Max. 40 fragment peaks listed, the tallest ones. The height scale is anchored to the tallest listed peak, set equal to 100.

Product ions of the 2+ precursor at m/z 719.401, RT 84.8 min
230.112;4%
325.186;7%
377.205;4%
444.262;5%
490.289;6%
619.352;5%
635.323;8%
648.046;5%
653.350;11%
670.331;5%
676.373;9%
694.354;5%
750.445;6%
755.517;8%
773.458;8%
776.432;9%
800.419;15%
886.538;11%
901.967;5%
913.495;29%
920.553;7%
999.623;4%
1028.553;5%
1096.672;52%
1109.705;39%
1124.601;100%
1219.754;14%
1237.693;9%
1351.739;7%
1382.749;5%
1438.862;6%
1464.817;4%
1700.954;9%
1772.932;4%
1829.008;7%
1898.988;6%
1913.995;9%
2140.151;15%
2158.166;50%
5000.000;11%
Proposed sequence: SLIPNLFYITEK, probability 99%
Modified residues: none
Theoretical neutral mass: 1436.7915 Da
Bonds covered: 7 of 11
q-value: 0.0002
Measured neutral mass: 1436.787 Da
Residues the ladder does not order: S1-L2, P4-N5, T10-K12
Annotated peaks: y3 (377.21), y4 (490.29), y5 (653.35), y6 (800.42), y7 (913.50), y9 (1124.60), y10 (1237.69), y10(2+) (619.35), internal-IPN (325.19), internal-PNLFY (635.32)

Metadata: Biological source: Adineta vaga. Soluble protein extraction by Dounce lysis, dialysis, FASP tryptic digestion, nanoUHPLC (C18 25 cm) on timsTOF Pro (Bruker) nanoLC-MS/MS. Conditions of this sample: material: whole animal soluble protein extract. Protease for the digest: trypsin. The measurements were made on timsTOF Pro.